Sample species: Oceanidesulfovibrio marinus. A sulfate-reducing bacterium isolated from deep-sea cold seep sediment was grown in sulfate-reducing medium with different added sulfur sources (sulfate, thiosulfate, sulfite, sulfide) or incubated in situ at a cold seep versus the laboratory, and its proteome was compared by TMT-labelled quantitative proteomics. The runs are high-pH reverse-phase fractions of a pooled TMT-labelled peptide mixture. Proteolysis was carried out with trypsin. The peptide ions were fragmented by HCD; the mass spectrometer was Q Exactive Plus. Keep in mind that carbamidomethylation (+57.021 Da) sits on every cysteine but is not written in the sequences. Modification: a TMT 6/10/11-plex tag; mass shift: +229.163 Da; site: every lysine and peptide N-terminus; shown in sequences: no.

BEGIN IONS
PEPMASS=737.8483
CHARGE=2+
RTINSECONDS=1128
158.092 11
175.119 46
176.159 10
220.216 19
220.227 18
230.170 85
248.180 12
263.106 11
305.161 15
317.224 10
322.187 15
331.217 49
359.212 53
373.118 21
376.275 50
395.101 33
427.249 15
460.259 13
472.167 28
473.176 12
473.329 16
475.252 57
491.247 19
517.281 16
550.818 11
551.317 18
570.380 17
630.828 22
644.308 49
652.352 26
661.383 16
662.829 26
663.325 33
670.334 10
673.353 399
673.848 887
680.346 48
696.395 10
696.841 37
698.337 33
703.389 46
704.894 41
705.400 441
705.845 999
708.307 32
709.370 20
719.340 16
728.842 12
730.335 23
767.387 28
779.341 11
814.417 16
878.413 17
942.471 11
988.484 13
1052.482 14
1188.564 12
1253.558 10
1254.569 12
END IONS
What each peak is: y1 at 175.12, y2 at 322.19, y6 at 767.39, b1 at 359.21, b4 at 708.31, b5 at 779.34, b6 at 878.41, y1-17 at 158.09, y2-17 at 305.16, y6-64 at 703.39, y9-64 at 1052.48, b4-64 at 644.31, b6-64 at 814.42, b7-64 at 942.47, a1 at 331.22, precursor-64^2+ at 705.85, precursor-18^2+ at 728.84, intact tag at 230.17
Best match: EM(ox)SDAVQM(ox)FR
Confidence in the match: fairly high, 90%
Error: +1.7 ppm
Explained intensity: 37%
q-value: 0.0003
Species: Oceanidesulfovibrio marinus